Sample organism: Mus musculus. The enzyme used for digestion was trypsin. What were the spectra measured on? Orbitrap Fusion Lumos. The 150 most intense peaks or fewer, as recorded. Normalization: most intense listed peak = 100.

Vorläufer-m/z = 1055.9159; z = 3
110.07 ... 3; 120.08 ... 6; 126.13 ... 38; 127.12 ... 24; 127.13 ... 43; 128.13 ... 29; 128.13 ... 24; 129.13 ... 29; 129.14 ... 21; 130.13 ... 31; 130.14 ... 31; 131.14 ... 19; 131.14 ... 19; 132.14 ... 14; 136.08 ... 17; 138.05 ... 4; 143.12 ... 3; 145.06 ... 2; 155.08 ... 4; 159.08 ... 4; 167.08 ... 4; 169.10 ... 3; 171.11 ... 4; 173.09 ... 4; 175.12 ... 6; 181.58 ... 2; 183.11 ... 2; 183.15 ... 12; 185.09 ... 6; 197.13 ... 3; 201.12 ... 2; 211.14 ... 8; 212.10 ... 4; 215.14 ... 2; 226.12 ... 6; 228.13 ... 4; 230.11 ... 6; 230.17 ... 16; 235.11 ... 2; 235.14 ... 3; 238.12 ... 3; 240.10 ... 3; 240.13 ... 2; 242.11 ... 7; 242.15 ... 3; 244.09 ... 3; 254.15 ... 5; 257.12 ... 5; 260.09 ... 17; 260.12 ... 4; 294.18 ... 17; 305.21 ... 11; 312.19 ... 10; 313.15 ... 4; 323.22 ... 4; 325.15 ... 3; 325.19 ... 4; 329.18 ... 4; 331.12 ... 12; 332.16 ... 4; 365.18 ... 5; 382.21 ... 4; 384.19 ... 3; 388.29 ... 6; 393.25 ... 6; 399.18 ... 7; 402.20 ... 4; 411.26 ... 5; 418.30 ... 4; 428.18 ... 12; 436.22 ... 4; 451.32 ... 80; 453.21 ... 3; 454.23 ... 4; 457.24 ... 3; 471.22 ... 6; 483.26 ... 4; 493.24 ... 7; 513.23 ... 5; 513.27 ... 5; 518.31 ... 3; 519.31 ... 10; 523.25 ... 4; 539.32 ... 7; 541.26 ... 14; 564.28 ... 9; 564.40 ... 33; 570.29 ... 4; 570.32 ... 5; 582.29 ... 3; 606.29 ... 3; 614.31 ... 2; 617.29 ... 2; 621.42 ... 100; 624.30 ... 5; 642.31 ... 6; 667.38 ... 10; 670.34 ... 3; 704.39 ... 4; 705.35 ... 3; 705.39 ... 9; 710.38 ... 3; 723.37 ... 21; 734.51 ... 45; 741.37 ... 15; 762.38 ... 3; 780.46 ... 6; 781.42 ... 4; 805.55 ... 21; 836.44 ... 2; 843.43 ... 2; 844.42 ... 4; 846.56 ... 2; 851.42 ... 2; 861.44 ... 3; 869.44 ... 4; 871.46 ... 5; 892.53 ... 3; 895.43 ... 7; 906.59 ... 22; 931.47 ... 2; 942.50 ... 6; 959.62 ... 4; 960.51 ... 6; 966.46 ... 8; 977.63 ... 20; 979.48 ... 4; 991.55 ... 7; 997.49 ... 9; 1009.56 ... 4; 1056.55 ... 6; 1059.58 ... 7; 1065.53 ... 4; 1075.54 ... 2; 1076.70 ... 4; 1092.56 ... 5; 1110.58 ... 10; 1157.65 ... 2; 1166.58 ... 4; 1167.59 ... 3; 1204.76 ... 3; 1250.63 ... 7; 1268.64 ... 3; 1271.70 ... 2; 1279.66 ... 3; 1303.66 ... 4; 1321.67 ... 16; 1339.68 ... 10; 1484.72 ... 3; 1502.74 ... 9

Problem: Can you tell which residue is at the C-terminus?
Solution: It is lysine (K).

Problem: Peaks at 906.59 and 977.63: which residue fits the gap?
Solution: The residue mass of alanine (A) is 71.04, which matches the gap of 71.04.

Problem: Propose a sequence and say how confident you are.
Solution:
1. SGDAPITVQQLGTAYVSATTGAVATALGLK(tmtpro)	99%

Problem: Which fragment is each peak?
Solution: 621.42 -> y3 | 451.32 -> y1 | 734.51 -> y4 | 127.13 -> reporter ion | 126.13 -> reporter ion | 564.40 -> y2 | 130.13 -> reporter ion | 130.14 -> reporter ion | 129.13 -> reporter ion | 128.13 -> reporter ion | 128.13 -> reporter ion | 127.12 -> reporter ion | 906.59 -> y6 | 723.37 -> b8-H2O | 129.14 -> reporter ion | 805.55 -> y5 | 977.63 -> y7 | 131.14 -> reporter ion | 131.14 -> reporter ion | 294.18 -> internal PIT-H2O | 136.08 -> imm(Y) | 260.09 -> b3 | 1321.67 -> b14-H2O | 741.37 -> b8 | 541.26 -> b6 | 132.14 -> reporter ion | 183.15 -> internal PI-CO | 331.12 -> b4 | 428.18 -> b5 | 305.21 -> tag ion | 1339.68 -> b14 | 1110.58 -> b11 | 312.19 -> internal PIT | 667.38 -> internal PITVQQ | 997.49 -> b10 | 1502.74 -> b15 | 211.14 -> internal PI | 539.32 -> internal PITVQ | 242.11 -> internal SAT-H2O | 1250.63 -> b13-H2O | 991.55 -> y18-NH3^2 | 230.11 -> internal GTA | 642.31 -> b7 | 257.12 -> internal QQ | 411.26 -> internal PITV | 1092.56 -> b11-H2O | 513.27 -> a6 | 624.30 -> b7-H2O | 173.09 -> internal TA | 212.10 -> internal GTA-H2O | 959.62 -> y7-H2O | 260.12 -> internal SAT | 171.11 -> internal LG | 329.18 -> internal TVQ | 228.13 -> internal VQ | 159.08 -> internal GT | 979.48 -> b10-H2O | 869.44 -> b9 | 523.25 -> b6-H2O | 155.08 -> internal TA-H2O | 1076.70 -> y8 | 169.10 -> internal AP | 242.15 -> internal QL | 457.24 -> internal TVQQ | 197.13 -> internal IT-H2O | 143.12 -> internal LG-CO | 1484.72 -> b15-H2O | 1204.76 -> y10 | 1268.64 -> b13 | 244.09 -> internal GDA | 614.31 -> a7 | 201.12 -> internal TV | 215.14 -> internal IT | 145.06 -> b2 | 851.42 -> b9-H2O | 235.11 -> internal AY | 183.11 -> internal TV-H2O

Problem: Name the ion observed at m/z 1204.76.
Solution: That's y10 at m/z 1204.76, in other words the last 10 residues (GAVATALGLK), charge 1+.